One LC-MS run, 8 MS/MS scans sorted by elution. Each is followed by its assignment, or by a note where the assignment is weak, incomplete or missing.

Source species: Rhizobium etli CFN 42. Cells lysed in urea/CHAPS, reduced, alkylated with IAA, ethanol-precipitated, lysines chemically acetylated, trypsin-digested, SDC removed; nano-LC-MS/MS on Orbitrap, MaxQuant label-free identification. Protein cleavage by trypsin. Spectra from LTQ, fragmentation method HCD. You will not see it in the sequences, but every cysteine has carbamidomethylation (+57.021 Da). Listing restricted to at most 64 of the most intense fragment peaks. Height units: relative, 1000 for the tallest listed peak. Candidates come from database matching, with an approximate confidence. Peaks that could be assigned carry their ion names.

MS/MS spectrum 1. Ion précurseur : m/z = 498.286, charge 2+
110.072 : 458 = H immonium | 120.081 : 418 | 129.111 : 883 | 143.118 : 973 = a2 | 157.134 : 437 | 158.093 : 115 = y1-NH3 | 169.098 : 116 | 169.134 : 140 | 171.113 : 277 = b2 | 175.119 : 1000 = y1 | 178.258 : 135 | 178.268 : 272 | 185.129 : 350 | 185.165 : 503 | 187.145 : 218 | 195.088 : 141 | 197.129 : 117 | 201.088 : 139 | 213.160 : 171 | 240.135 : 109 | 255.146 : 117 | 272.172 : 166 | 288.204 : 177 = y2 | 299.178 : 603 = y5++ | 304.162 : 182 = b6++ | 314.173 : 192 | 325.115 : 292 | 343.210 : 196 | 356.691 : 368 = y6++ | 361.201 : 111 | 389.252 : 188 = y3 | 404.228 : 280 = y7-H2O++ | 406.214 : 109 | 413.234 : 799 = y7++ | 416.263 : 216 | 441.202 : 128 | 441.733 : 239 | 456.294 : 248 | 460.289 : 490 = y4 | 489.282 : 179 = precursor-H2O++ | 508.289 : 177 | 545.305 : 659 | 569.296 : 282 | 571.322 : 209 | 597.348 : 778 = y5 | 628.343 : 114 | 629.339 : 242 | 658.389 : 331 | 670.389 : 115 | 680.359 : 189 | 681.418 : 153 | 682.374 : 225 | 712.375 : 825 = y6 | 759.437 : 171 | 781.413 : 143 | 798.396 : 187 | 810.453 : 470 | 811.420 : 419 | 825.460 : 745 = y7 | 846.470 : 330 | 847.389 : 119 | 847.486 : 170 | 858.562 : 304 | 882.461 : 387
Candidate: GILDHATIR
Conf.: 99%

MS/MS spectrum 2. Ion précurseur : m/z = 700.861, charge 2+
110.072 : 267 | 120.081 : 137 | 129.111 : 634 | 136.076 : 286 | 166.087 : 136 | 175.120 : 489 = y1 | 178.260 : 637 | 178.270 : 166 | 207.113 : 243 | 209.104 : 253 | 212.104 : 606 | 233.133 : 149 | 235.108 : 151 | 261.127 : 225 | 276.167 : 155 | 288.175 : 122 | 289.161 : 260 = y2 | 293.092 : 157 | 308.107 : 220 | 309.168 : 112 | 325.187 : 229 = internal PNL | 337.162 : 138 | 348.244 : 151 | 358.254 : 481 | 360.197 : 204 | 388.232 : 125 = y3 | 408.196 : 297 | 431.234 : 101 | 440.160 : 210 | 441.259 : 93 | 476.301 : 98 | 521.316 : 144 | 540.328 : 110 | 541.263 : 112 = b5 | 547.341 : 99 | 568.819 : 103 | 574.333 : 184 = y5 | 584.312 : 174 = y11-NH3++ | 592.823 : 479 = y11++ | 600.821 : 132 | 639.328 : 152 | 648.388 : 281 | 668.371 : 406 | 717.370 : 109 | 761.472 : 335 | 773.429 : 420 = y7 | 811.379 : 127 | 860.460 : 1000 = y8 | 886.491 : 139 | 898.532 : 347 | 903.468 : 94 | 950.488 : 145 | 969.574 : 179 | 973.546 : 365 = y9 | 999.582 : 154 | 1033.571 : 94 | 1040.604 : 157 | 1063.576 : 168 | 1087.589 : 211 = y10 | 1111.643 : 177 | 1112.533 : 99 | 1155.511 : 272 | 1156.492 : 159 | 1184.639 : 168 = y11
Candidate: TDPNLSAQSVVNR
Conf.: 99%

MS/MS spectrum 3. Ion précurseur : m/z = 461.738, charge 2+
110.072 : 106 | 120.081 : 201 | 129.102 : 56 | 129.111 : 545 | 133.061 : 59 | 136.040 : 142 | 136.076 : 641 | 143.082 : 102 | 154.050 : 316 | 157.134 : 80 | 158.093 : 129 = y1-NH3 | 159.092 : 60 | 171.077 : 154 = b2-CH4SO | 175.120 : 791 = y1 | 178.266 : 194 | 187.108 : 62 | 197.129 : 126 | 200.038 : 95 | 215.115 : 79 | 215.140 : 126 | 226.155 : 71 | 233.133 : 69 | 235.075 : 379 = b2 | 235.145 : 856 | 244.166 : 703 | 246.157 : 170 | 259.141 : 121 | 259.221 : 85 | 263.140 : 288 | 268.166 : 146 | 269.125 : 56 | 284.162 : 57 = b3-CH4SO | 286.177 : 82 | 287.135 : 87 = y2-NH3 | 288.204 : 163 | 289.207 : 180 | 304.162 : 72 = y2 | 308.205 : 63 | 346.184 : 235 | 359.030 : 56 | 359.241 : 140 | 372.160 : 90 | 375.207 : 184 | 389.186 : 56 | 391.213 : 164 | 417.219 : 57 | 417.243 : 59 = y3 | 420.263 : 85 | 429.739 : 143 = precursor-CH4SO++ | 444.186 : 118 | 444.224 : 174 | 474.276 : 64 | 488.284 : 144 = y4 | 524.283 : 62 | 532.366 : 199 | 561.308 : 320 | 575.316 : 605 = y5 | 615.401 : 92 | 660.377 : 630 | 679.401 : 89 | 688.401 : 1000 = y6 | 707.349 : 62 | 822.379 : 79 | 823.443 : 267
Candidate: SM[Oxidation]LSALER
Conf.: 99%
Another precursor seems to contribute: VYVSVMPK, charge 2, m/z 461.76; its peaks: y2 244.166, b2 263.140, y3 375.207, y4 474.276, y5 561.308, y6 660.377, y7 823.443

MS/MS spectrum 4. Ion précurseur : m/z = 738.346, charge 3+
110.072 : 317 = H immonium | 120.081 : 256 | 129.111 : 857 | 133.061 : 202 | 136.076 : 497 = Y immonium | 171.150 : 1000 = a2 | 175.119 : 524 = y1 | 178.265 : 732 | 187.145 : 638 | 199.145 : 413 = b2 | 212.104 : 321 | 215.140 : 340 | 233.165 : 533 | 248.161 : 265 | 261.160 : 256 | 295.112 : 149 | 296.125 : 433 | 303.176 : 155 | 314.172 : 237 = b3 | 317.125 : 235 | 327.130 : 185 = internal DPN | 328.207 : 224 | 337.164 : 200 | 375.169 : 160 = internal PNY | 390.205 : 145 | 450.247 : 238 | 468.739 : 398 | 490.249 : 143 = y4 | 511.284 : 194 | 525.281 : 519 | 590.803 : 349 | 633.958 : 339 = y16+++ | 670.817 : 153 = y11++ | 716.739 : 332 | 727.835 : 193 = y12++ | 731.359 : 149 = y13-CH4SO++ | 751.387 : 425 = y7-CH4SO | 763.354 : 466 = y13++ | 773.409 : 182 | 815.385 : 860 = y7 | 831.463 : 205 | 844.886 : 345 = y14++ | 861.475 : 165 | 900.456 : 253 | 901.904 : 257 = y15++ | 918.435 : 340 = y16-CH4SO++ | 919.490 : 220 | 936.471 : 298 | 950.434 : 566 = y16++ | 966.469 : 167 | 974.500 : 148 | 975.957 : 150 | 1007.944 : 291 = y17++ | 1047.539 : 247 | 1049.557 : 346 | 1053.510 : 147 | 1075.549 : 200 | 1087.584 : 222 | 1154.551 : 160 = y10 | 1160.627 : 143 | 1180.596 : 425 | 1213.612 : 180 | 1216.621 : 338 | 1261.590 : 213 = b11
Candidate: VVDPNYANWTTHPNNPM[Oxidation]AR
Conf.: 99%

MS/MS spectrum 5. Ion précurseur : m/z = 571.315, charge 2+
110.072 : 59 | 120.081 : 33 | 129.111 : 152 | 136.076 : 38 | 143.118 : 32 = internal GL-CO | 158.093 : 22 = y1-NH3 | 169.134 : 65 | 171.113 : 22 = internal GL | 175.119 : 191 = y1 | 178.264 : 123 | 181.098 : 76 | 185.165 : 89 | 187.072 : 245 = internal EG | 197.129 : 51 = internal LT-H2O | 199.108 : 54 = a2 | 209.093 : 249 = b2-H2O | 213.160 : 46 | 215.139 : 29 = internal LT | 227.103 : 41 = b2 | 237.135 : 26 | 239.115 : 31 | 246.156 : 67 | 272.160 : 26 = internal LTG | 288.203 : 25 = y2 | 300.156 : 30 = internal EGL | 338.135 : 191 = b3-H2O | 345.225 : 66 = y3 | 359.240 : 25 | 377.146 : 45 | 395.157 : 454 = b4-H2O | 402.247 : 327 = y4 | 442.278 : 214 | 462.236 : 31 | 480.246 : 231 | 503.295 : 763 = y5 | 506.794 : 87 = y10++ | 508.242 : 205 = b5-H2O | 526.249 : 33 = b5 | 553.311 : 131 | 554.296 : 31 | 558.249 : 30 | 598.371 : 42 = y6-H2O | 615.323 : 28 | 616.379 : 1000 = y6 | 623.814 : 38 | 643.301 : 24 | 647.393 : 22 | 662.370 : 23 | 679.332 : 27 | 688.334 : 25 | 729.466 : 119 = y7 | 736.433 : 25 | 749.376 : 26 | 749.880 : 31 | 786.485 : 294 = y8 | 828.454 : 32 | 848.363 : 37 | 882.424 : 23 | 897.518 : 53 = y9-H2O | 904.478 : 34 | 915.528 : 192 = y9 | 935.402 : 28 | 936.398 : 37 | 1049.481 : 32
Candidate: EPEGLLTGGLR
Conf.: 99%

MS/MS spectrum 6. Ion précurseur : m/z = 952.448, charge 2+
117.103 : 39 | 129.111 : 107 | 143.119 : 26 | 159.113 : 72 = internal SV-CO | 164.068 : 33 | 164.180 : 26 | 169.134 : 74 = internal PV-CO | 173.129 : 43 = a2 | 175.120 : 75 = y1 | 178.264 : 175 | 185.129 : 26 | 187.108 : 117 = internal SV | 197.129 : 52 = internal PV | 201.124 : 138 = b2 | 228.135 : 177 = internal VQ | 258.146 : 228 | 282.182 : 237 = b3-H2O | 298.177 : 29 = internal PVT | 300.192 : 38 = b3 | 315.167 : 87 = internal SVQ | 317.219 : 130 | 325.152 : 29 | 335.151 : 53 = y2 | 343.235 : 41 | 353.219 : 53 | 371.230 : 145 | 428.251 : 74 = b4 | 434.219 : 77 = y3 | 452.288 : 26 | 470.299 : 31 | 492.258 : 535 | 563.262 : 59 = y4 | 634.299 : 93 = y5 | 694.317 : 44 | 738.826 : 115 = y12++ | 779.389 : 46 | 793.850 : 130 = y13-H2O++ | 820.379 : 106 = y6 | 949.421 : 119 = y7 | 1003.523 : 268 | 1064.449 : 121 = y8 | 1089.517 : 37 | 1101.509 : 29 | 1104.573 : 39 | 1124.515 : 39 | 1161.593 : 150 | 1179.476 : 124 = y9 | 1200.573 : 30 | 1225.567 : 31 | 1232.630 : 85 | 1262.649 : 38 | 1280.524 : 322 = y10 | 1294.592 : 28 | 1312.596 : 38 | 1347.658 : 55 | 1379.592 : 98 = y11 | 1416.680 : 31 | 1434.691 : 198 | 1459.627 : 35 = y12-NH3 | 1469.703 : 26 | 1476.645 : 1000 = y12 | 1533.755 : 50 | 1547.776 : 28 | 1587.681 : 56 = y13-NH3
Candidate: LSVQPVTDDEWAEVCR
Conf.: 99%

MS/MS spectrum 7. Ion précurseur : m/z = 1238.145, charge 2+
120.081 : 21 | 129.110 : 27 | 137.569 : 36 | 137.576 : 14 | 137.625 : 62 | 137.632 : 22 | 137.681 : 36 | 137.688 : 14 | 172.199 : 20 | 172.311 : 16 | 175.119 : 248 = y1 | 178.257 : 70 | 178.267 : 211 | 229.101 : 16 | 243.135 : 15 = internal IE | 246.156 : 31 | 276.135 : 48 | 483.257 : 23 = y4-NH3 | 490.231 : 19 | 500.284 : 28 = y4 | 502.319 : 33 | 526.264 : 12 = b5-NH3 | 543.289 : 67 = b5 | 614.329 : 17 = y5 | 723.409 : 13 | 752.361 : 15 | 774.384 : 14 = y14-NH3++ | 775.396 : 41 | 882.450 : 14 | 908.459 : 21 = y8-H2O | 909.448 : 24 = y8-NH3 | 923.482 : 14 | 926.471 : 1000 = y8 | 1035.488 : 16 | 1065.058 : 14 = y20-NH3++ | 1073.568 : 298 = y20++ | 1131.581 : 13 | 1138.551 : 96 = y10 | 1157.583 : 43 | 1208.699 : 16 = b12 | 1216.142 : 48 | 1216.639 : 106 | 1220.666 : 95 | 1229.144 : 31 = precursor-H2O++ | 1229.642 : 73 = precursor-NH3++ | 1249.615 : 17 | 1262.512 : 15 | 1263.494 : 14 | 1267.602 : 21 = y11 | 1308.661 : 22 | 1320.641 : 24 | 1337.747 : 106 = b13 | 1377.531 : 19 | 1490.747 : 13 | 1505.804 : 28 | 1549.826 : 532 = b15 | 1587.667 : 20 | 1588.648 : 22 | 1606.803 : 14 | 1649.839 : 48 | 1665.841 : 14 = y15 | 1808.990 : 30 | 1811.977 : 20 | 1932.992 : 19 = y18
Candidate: TLDGRPGITALIEPDPTNNPLDR
Conf.: 90%

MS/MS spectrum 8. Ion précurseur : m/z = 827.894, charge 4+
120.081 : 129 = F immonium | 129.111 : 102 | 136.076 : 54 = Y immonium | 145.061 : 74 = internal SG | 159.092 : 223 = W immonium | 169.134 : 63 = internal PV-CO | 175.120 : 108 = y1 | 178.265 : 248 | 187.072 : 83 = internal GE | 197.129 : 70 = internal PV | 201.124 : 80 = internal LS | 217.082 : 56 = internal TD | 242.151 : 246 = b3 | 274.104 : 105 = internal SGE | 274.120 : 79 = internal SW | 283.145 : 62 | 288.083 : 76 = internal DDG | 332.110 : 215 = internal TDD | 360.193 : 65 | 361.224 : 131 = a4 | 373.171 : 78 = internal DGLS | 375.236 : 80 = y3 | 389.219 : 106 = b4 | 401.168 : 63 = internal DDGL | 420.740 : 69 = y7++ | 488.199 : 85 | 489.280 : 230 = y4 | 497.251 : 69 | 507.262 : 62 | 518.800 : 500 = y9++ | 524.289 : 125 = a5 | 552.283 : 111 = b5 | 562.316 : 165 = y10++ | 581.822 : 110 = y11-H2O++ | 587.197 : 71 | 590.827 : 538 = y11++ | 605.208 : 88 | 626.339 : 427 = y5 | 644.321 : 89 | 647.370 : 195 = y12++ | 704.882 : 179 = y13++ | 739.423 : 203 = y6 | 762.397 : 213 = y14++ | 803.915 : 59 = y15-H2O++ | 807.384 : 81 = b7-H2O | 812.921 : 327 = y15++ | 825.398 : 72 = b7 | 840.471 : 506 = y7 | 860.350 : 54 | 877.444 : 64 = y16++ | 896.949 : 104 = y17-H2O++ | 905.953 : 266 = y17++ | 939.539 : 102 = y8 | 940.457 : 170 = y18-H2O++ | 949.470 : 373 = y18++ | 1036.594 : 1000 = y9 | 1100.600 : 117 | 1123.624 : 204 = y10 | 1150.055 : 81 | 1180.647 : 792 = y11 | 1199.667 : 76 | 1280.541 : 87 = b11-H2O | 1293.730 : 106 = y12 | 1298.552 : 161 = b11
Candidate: AGLFYSWWDDGLSGETDDIGSPVTLHNSIR
Conf.: 60%
Runners-up: AGLFYSWWDDGLSGETDDIGSPVTLHNSLR (prob. 35%)
These differ only by I and L, which have the same mass.